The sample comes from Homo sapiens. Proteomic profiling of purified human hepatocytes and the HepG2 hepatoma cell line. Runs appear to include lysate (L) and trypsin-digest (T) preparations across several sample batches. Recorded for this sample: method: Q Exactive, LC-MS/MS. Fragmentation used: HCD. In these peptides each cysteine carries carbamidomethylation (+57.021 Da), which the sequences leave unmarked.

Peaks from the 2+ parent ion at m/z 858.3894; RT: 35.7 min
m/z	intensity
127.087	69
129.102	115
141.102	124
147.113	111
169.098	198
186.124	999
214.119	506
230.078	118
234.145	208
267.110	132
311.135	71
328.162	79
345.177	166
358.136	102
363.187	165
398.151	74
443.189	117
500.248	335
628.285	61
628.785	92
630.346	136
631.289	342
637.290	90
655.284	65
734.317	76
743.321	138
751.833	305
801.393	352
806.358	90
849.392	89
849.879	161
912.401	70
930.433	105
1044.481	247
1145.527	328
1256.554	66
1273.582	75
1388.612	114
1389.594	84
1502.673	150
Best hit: NVNDQTNEGIMHESK
Estimated probability: 0.99
Modified residues: none | Elemental formula: C68H110N22O28S | Precursor mass error: +3.6 ppm | Explained intensity: 87% | Protein's organism: Homo sapiens | Observed mass: 1714.764 Da | Residues the ladder does not order: N1-V2, G9-I10
Fragment matches: {"147.113": "y1 +K", "234.145": "y2 +S", "363.187": "y3 +E", "500.248": "y4 +H", "631.289": "y5 +M", "801.393": "y7 +GI", "930.433": "y8 +E", "1044.481": "y9 +N", "1145.527": "y10 +T", "1273.582": "y11 +Q", "637.290": "y11 2+", "1388.612": "y12 +D", "1502.673": "y13 +N", "751.833": "y13 2+", "214.119": "b2 +NV", "328.162": "b3 +N", "443.189": "b4 +D", "129.102": "y1-H2O", "345.177": "y3-H2O", "1256.554": "y11-NH3", "628.285": "y11-H2O 2+", "628.785": "y11-NH3 2+", "743.321": "y13-NH3 2+", "311.135": "b3-NH3", "186.124": "a2", "849.392": "prec-H2O 2+", "849.879": "prec-NH3 2+", "230.078": "internal ND", "267.110": "internal HE", "358.136": "internal NDQ", "398.151": "internal MHE"}